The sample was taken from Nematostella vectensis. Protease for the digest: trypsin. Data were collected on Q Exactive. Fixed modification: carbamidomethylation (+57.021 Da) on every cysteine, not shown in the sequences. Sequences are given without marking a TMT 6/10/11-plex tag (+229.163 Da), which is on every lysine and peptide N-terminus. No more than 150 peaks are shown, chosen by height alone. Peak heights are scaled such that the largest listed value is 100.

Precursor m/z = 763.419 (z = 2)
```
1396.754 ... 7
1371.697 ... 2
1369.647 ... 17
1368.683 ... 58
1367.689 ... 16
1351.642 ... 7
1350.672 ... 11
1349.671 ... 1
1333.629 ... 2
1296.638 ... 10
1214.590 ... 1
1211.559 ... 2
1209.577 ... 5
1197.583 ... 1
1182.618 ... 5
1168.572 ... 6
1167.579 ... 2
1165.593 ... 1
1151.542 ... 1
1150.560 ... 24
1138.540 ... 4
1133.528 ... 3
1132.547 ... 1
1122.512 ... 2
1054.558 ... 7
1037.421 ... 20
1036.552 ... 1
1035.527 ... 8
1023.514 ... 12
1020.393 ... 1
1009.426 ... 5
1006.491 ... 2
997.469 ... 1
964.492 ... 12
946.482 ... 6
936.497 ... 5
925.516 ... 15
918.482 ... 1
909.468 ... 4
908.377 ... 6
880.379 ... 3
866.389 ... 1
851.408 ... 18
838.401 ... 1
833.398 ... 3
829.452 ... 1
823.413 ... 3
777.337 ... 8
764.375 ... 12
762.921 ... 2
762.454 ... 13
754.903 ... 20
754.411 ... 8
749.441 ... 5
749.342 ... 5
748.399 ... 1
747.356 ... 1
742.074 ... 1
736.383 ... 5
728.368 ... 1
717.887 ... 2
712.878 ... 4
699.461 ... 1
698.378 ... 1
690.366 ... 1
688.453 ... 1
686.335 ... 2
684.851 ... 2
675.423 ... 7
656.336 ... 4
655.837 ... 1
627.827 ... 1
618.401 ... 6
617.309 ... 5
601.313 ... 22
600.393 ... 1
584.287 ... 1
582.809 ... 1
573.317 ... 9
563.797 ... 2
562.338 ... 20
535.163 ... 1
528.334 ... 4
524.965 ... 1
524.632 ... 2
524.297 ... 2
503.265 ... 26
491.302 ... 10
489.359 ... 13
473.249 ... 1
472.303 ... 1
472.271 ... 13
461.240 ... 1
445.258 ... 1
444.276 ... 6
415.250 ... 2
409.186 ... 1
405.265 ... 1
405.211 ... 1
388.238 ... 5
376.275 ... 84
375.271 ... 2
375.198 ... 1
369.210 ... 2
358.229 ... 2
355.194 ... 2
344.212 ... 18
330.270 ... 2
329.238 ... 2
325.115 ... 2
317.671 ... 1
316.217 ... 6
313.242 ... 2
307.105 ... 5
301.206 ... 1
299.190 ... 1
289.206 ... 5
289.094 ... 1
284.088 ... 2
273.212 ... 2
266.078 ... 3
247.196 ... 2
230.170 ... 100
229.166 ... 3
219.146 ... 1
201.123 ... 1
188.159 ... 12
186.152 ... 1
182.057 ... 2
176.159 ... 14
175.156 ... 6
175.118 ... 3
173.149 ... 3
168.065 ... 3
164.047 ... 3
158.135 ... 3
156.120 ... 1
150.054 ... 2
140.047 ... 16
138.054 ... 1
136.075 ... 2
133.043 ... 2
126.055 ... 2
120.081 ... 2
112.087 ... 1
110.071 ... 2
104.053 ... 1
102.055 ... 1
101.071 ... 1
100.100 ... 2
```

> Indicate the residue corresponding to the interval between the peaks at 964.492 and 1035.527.
They sit 71.035 apart, and that matches alanine (A) (residue mass 71.037).

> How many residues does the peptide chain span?
Its length is 9 residues.

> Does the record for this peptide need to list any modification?
None to report.

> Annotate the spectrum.
376.275 (y1) | 491.302 (y2) | 562.338 (y3) | 675.423 (y4) | 925.516 (y6) | 1054.558 (y7) | 1182.618 (y8) | 344.212 (b1) | 472.271 (b2) | 601.313 (b3) | 851.408 (b5) | 964.492 (b6) | 1035.527 (b7) | 1150.560 (b8) | 1036.552 (y7-H2O) | 1165.593 (y8-NH3) | 582.809 (y8-H2O^2+) | 584.287 (b3-NH3) | 747.356 (b4-NH3) | 833.398 (b5-H2O) | 946.482 (b6-H2O) | 1132.547 (b8-H2O) | 1133.528 (b8-NH3) | 316.217 (a1) | 444.276 (a2) | 573.317 (a3) | 823.413 (a5) | 936.497 (a6) | 754.411 (precursor-H2O^2+) | 754.903 (precursor-NH3^2+) | 101.071 (Imm-Q) | 102.055 (Imm-E) | 136.075 (Imm-Y) | 230.170 (intact tag)

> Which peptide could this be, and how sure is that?
1. NQEYSIADK (99%)

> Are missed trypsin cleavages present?
No, none.

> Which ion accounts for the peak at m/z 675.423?
m/z 675.423, ion y4, the last 4 residues (IADK), charge 1+.

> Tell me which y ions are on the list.
y1, y2, y3, y4, y6, y7 and y8.